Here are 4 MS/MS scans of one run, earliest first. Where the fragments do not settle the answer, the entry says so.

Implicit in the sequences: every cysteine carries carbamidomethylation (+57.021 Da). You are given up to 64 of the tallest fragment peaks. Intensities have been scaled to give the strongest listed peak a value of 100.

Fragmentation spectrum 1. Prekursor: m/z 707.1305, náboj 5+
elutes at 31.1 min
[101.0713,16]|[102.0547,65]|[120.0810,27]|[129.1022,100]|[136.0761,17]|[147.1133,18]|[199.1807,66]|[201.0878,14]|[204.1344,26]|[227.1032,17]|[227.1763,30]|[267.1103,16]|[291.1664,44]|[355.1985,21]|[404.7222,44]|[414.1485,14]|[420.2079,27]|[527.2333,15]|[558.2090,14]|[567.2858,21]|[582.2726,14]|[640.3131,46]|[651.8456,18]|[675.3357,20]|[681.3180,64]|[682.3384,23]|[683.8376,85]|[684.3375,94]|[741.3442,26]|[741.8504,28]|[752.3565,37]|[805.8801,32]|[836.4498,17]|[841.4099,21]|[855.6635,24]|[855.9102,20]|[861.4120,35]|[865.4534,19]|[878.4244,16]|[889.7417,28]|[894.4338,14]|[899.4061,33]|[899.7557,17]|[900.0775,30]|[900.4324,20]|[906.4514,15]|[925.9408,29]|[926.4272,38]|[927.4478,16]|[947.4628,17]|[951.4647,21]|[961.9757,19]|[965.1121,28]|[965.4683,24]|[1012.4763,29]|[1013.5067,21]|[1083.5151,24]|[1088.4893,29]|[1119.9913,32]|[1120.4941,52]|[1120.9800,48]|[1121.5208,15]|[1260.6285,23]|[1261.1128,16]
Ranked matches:
  ILEHM(+15.99)PVSNQKPDTDEAEDPEKM(+15.99)LANFESGK (firm, 98%)
Calculated monoisotopic mass: 3530.6181 Da
Precursor error: -0.6 ppm
Share of listed intensity explained: 66%
Bond coverage: 18 of 30
Order taken from the database: E3-M5, P6-V7, S8-K11, P12-D15, P20-K22
Marked peaks:
- 129.1022: y1-H2O
- 684.3375: y12^2+ 13C
- 683.8376: y12^2+
- 199.1807: a2
- 102.0547: immonium E
- 681.3180: y6
- 1120.4941: y20^2+ 13C
- 640.3131: b5
- 291.1664: y3
- 752.3565: y7
- 861.4120: b15^2+
- 899.4061: y24^3+
- 1119.9913: y20^2+
- 805.8801: y14^2+
- 227.1763: b2
- 925.9408: b16^2+
- 1012.4763: y9
- 741.8504: y13^2+ 13C
- 889.7417: b23^3+
- 420.2079: y4
- 120.0810: immonium F
- 741.3442: y13^2+
- 204.1344: y2
- 355.1985: internal PEK
- 567.2858: y5
- 675.3357: y12-NH3^2+
- 865.4534: y8
- 147.1133: y1
- 836.4498: b7
- 227.1032: internal PE
- 267.1103: internal EH
- 101.0713: immonium Q
- 927.4478: b24^3+
- 201.0878: internal EA
- 558.2090: internal PDTDE

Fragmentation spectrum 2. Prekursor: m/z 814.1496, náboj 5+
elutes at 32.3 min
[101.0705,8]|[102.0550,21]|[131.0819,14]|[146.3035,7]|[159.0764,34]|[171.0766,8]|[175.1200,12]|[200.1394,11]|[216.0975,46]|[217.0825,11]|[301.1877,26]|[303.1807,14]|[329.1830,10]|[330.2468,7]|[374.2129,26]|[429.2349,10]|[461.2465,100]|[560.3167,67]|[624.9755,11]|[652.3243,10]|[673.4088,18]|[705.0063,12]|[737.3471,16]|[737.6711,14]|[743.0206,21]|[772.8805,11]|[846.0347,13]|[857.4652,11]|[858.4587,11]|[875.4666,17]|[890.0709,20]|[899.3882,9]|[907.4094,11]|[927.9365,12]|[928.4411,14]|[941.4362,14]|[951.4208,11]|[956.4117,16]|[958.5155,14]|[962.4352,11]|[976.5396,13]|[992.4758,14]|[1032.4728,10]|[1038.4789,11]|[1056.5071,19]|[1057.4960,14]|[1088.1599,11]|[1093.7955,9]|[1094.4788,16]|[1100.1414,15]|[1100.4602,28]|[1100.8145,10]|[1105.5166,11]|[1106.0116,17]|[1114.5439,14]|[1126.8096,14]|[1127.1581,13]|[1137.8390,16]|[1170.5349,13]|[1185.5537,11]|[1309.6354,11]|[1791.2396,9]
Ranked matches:
  TGGIGDSRPPSFHPHAGGGS(+79.97)QENLDNDT(+79.97)ETDSLVSAQR (speculative, 35%)
  TGGIGDSRPPSFHPHAGGGS(+79.97)QENLDNDTET(+79.97)DSLVSAQR (speculative, 30%)
  TGGIGDSRPPSFHPHAGGGS(+79.97)QENLDNDTETDS(+79.97)LVSAQR (speculative, 10%)
Marked peaks for the leading candidate:
- 461.2465: y4
- 560.3167: y5
- 216.0975: b3
- 159.0764: b2
- 374.2129: y3
- 301.1877: a4
- 102.0550: immonium E
- 673.4088: y6
- 875.4666: y8
- 928.4411: b20-H3PO4^2+ 13C
- 303.1807: y2
- 131.0819: a2
- 175.1200: y1
- 927.9365: b20-H3PO4^2+
- 1309.6354: b13
- 329.1830: b4
- 429.2349: y8-H2O^2+
- 101.0705: immonium Q

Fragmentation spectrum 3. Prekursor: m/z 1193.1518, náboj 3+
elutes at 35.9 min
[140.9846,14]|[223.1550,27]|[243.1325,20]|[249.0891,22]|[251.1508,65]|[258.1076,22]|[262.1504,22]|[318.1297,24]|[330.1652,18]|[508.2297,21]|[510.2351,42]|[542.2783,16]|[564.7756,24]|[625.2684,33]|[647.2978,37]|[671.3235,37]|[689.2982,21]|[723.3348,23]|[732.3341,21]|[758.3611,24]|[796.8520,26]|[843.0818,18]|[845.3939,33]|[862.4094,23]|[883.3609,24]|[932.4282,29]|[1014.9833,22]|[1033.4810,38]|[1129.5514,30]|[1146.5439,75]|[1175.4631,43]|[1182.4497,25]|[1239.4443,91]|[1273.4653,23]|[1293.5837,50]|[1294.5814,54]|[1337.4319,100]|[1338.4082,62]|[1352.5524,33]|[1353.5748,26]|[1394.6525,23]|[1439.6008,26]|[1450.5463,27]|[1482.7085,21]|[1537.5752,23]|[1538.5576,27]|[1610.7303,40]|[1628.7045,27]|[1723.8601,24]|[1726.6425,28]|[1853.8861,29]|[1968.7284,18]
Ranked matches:
  HLAGYESSSTLM(+15.99)TSELESTSLGDS(+79.97)DEEDTM(+15.99)SR (firm, 99%)
Calculated monoisotopic mass: 3576.4281 Da
Precursor error: +1.5 ppm
Share of listed intensity explained: 66%
Bond coverage: 19 of 31
Order taken from the database: H1-L2, A3-Y5, S14-E15, E17-T19, G22-D25, T29-M30, S31-R32
Marked peaks:
- 1337.4319: y11
- 1239.4443: y11-H3PO4
- 1146.5439: b11
- 251.1508: b2
- 1294.5814: b12 13C
- 1293.5837: b12
- 510.2351: y4
- 1610.7303: b15
- 1033.4810: b10
- 671.3235: b6
- 647.2978: b12^2+
- 1352.5524: y12-H3PO4
- 625.2684: y5
- 845.3939: b8
- 932.4282: b9
- 1450.5463: y12
- 223.1550: a2
- 796.8520: b15-H2O^2+
- 1439.6008: y13-H3PO4
- 1182.4497: y10-H3PO4
- 883.3609: y7
- 758.3611: b7
- 564.7756: b11-H2O^2+
- 862.4094: b16^2+
- 1394.6525: b13
- 1537.5752: y13
- 262.1504: y2
- 508.2297: b10-H2O^2+
- 732.3341: b14-H2O^2+
- 542.2783: b5

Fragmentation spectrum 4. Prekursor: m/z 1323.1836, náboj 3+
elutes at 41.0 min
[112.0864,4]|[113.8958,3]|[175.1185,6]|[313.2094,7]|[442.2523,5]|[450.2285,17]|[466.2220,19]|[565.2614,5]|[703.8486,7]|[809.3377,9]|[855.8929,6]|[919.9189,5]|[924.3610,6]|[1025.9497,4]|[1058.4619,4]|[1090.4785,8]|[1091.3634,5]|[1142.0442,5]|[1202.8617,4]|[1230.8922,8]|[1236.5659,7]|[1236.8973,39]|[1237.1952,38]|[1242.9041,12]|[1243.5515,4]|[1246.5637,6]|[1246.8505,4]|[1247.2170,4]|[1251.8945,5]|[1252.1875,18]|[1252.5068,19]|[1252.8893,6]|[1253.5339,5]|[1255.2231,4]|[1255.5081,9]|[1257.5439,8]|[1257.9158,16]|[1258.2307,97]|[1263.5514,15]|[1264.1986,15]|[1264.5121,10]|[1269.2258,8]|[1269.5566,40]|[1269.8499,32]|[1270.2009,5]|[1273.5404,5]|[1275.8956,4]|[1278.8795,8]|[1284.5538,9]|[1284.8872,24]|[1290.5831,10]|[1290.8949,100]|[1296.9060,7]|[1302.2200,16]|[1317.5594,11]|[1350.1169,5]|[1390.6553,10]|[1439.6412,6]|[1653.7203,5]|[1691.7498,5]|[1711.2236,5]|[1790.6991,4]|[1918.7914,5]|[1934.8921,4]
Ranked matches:
  RREPGGYDSSSTLM(+15.99)SS(+79.97)ELETTSFFDS(+79.97)DEDDSTSR (speculative, 20%)
  RREPGGYDSSSTLM(+15.99)S(+79.97)SELETTSFFDS(+79.97)DEDDSTSR (speculative, 15%)
  RREPGGYDSSSTLM(+15.99)SSELETTS(+79.97)FFDS(+79.97)DEDDSTSR (speculative, 5%)
  RREPGGYDSSSTLM(+15.99)SSELET(+79.97)TSFFDS(+79.97)DEDDSTSR (speculative, 5%)
Marked peaks for the leading candidate:
- 466.2220: b8^2+
- 450.2285: y4
- 809.3377: y7
- 313.2094: b2
- 703.8486: b13^2+
- 924.3610: y8
- 175.1185: y1
- 1091.3634: y9
- 1918.7914: b17-H2O
- 919.9189: b17-H3PO4^2+
- 565.2614: y5
- 442.2523: b3
- 112.0864: immonium R-NH3
- 1790.6991: b16-NH3

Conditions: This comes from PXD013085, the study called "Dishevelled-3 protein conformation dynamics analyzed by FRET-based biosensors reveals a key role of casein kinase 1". Derived from Homo sapiens. Sample details: strain: HEK293; material: immunoprecipitated FLAG-DVL3 gel band from cells; genotype: FLAG-DVL3 overexpression; extract: TiO2 phosphopeptide enrichment; method: nanoLC-MS/MS DDA HCD, 65 min gradient. Protein cleavage by trypsin. Fragmented by HCD.